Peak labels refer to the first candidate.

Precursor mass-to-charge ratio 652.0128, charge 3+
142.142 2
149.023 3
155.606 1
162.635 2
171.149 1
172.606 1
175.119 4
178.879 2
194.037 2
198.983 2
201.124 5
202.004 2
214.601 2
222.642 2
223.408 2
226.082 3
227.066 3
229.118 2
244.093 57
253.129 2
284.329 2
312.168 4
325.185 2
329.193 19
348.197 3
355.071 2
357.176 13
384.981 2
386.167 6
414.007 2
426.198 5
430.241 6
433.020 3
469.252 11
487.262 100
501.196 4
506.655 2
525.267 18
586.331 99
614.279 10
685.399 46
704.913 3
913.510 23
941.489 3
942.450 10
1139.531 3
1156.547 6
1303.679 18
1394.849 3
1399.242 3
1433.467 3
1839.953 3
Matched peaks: y1 +R at 175.12; y3 +PG at 329.19; y4 +T at 430.24; y5 +G at 487.26; y6 +V at 586.33; y7 +V at 685.40; y9 +DI at 913.51; b2 +DQ at 244.09; b3 +L at 357.18; b9 at 942.45; b11 +VD at 1156.55; y3-NH3 at 312.17; y5-H2O at 469.25; b2-H2O at 226.08; b2-NH3 at 227.07; b4-H2O at 426.20; b5-H2O at 525.27; b11-NH3 at 1139.53; internal LS at 201.12; internal LD at 229.12; internal DNGV at 386.17
Leading candidate: DQLSVLDNGVDIVVGTPGR
Confidence in the match: confident
Elemental formula: C83H140N24O30; Calculated monoisotopic mass: 1953.0167 Da; Mass error: -0.1 ppm; Matched intensity: 83%; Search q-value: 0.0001; Protein match: ATP-dependent RNA helicase DDX1 (Ddx1, Q91VR5); Location: 331-349

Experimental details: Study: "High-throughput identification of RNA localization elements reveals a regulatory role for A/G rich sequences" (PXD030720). This sample is of Mus musculus origin. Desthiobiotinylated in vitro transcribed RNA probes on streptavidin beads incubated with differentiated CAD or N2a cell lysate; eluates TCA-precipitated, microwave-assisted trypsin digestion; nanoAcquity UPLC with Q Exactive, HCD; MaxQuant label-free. The sample: material: RNA pull-down eluate from differentiated neuronal cell lysate; extract: desthiobiotinylated RNA affinity purification. Digested with trypsin. Measurements were performed with Q Exactive HF as the instrument. The software merged each recognised isotope cluster into one peak at charge 1.